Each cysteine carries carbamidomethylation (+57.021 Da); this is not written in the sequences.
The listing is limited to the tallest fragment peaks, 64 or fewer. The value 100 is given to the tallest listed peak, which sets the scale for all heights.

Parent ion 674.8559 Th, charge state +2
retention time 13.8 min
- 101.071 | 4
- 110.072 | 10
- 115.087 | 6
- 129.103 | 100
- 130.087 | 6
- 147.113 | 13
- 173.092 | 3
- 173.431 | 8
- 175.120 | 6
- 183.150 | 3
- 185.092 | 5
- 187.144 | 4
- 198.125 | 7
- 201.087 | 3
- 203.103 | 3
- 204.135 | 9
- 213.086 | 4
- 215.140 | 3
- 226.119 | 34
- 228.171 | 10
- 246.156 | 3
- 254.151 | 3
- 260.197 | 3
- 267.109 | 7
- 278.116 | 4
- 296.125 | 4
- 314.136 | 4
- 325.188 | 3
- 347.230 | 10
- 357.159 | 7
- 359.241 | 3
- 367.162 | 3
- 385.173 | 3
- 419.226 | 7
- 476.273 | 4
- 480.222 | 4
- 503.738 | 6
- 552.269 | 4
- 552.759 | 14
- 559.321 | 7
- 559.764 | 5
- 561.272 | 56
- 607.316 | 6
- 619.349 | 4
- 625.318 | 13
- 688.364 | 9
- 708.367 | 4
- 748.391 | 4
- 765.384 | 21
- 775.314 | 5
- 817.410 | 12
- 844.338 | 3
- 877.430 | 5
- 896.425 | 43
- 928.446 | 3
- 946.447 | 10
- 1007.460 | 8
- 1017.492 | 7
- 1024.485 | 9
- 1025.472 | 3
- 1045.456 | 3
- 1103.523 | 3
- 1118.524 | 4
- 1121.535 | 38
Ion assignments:
101.071	imm. Q
129.103	y1-18
130.087	y1-17
147.113	y1
198.125	internal PQ-28
226.119	internal PQ
228.171	b2
260.197	y2
347.230	y3
357.159	internal PQM
476.273	y4
503.738	y9-18^2
552.269	y10-18^2
552.759	y10-17^2
561.272	y10^2
607.316	y5
625.318	y11^2
708.367	y6
765.384	y7
896.425	y8
1007.460	y9-17
1024.485	y9
1103.523	y10-18
1121.535	y10
Peptide candidates:
#1 VKPQMGTMESLK (near certain)
Modifications: none; Formula: C57H101N15O18S2; Mass error: +6.1 ppm; Intensity explained: 68%; Bonds covered: 11 of 11; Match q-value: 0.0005

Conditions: The analysed material came from Arabidopsis thaliana. Digestion: trypsin. Instrument: Q Exactive; fragmentation: HCD.